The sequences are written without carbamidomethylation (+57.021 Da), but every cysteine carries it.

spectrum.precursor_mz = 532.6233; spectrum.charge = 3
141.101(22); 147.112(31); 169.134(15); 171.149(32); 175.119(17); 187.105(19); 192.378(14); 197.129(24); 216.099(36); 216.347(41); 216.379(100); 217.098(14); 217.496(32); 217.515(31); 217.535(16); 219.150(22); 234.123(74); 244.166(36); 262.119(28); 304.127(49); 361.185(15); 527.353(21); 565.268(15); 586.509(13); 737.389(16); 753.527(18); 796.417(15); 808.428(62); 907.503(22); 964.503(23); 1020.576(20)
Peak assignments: 234.123 is a2, 808.428 is y7, 244.166 is y2, 147.112 is y1, 262.119 is b2, 907.503 is y8, 1020.576 is y9, 737.389 is y6, 361.185 is b3
Candidate: NFVSQIVAENLHPK, very high
Chemical formula: C72H114N20O21
Calculated mass: 1594.8467 Da
Mass error: +0.8 ppm
Explained intensity: 34%
Cleavages seen: 8 of 13
Protein: Torsin (TOR1B, F1MBM5)
Neutral mass: 1594.848 Da
Order not fixed by the main ion series: N1-F2, S4-Q5, E9-H12

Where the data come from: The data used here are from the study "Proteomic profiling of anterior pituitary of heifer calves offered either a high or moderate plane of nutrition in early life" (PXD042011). The biological material was derived from Bos taurus. Cleaved with trypsin. Spectra were acquired by HCD fragmentation; the instrument was Q Exactive HF.